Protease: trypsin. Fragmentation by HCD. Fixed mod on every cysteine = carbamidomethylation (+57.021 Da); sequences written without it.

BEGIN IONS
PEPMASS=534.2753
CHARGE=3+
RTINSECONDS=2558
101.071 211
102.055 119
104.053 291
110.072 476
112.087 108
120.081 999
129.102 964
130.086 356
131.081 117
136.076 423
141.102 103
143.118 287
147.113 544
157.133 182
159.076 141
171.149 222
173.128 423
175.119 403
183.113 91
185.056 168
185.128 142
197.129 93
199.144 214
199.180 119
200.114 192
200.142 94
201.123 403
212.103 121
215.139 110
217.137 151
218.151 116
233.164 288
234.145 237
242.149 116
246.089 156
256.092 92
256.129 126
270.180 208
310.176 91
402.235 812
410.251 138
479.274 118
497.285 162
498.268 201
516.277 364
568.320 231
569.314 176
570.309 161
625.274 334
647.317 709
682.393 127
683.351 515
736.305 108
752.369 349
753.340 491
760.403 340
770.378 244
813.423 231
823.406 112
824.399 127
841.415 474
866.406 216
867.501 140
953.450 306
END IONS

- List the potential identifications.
  (+43.01)-RPISADSAIMNPASK
Probability: 99%

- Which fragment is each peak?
  y1 at 147.11 | y2 at 234.15 | y4 at 402.24 | y5 at 516.28 | y6 at 647.32 | y7 at 760.40 | b1 at 200.11 | b3 at 410.25 | b4 at 497.29 | b5 at 568.32 | b6 at 683.35 | b7 at 770.38 | b8 at 841.42 | y1-H2O at 129.10 | y1-NH3 at 130.09 | y5-H2O at 498.27 | y8-H2O at 813.42 | b4-H2O at 479.27 | b7-H2O at 752.37 | b8-H2O at 823.41 | int. SA-CO at 131.08 | int. AI-CO at 157.13 | int. SA at 159.08 | int. IS-CO at 173.13 | int. IS-H2O at 183.11 | int. AI at 185.13 | int. IS at 201.12 | int. NP at 212.10 | int. MN at 246.09 | int. PAS at 256.13 | imm M at 104.05 | imm R-NH3 at 112.09

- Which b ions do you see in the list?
  b1, b3, b4, b5, b6, b7 and b8.

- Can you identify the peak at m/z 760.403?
  Ion: y7. m/z: 760.403. Corresponds to the last 7 residues (IMNPASK), charge 1+.